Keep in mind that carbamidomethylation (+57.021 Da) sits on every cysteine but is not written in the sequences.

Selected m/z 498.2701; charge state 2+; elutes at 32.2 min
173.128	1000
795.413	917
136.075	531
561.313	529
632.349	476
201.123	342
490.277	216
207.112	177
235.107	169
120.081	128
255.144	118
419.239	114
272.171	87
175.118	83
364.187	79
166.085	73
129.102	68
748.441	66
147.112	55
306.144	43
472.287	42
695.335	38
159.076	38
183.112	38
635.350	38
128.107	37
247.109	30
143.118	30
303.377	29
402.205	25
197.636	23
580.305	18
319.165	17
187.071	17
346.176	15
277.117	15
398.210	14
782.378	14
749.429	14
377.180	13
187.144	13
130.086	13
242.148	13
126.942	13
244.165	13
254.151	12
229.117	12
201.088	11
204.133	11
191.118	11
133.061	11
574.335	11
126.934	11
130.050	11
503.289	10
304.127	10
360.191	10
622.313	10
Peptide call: SIYAAAFPR, 99%
PTMs: none | Molecular formula: C47H70N12O12 | Precursor mass error: +2.0 ppm | Intensity explained: 85% | Backbone bonds with an ion: 7 of 8 | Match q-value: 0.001 | Observed mass: 994.526 Da
Labelled peaks: 120.081 is Imm-F; 136.075 is Imm-Y; 173.128 is a2; 175.118 is y1; 183.112 is b2-H2O; 201.123 is b2; 207.112 is int. YA-CO; 235.107 is int. YA; 255.144 is y2-NH3; 272.171 is y2; 306.144 is int. YAA; 346.176 is b3-H2O; 364.187 is b3; 377.180 is int. YAAA; 398.210 is y7++; 419.239 is y3; 490.277 is y4; 561.313 is y5; 632.349 is y6; 795.413 is y7

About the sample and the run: The peptides result from digestion with trypsin. Fragmentation by HCD.